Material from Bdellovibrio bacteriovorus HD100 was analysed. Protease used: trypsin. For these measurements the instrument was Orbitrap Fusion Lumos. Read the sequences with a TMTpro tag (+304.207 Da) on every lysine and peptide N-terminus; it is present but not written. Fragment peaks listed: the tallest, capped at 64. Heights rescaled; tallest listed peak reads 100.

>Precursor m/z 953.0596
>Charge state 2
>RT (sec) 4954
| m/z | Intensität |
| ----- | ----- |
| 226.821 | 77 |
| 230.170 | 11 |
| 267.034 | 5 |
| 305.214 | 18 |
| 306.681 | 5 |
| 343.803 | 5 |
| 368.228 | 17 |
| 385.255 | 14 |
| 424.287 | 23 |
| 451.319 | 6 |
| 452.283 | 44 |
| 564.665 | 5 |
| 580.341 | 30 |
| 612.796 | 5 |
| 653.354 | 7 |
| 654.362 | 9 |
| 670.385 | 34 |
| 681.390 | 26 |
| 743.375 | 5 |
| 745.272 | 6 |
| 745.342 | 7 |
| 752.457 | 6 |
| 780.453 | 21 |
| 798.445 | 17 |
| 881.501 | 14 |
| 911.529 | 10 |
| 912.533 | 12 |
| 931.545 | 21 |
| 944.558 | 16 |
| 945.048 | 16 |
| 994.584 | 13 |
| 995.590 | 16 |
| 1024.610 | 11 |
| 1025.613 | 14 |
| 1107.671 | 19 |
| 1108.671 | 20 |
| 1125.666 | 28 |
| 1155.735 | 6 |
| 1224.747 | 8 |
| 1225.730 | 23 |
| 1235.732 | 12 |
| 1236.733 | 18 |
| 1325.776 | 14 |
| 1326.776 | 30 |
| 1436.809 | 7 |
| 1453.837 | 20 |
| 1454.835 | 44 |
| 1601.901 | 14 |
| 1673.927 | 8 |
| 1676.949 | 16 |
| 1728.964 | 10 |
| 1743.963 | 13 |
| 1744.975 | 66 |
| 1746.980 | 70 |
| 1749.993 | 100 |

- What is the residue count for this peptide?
  A total of 14 residues.

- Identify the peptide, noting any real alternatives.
  FQTVTLLQPTSPLR
Confidence in the match: secure, 99%

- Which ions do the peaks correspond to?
  cleaved tag at 305.214, y3-NH3 at 368.228, y3 at 385.255, a1 at 424.287, b1 at 452.283, b2 at 580.341, y6-NH3 at 653.354, y6 at 670.385, b3 at 681.390, a4 at 752.457, b4 at 780.453, y7 at 798.445, b5 at 881.501, y8 at 911.529, b6 at 994.584, b6 13C at 995.590, y9 at 1024.610, y9 13C at 1025.613, b7 at 1107.671, b7 13C at 1108.671, y10 at 1125.666, b8 at 1235.732, y12 at 1325.776, y13-NH3 at 1436.809, y13 at 1453.837